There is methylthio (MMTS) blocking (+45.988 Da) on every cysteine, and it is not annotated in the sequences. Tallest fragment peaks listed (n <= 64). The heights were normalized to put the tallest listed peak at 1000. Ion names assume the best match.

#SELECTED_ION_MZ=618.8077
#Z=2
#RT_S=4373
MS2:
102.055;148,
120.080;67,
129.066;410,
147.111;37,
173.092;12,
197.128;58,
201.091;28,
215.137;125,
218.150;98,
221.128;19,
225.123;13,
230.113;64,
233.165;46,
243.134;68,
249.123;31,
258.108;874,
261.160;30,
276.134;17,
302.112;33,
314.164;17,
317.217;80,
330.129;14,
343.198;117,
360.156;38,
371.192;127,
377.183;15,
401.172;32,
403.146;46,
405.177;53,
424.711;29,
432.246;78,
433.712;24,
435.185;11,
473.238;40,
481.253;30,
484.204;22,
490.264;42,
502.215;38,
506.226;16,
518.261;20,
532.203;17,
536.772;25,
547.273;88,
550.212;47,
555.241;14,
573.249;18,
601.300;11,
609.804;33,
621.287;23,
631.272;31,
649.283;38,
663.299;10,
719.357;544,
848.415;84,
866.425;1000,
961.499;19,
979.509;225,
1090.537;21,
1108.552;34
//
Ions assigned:
imm. E: 102.055
imm. F: 120.080
b2: 129.066
y1: 147.111
int TA: 173.092
int EI-CO: 215.137
y2: 218.150
int FT-CO: 221.128
int EI-H2O: 225.123
a3: 230.113
int IF-CO: 233.165
int EI: 243.134
int FT: 249.123
b3: 258.108
int IF: 261.160
y3: 317.217
int DDV: 330.129
a4: 343.198
b4: 371.192
int TADD: 403.146
y8-H2O^2: 424.711
y4: 432.246
y8^2: 433.712
int FTAD: 435.185
y9-H2O^2: 481.253
a5: 490.264
b5: 518.261
y5: 547.273
b6-H2O: 601.300
parent-H2O^2: 609.804
y7: 719.357
y8-H2O: 848.415
y8: 866.425
y9-H2O: 961.499
y9: 979.509
y10-H2O: 1090.537
y10: 1108.552
Plausible peptides:
1. GAEIFTADDVAK: 99%
Chemical formula: C54H85N13O20
Calculated monoisotopic mass: 1235.6034 Da
Error: -2.0 ppm
Matched intensity: 88%
Backbone bonds with an ion: 9 of 11
From protein: GLOBIN domain-containing protein (HPBE_LOCUS26522, A0A183GV03)
Order taken from the database: G1-A2, T6-A7

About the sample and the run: Source species: Heligmosomoides polygyrus bakeri. Conditions of this sample: material: excretory-secretory products; time: L4 stage (6 days post infection). Protease used: trypsin. Instrument used: LTQ Orbitrap Elite.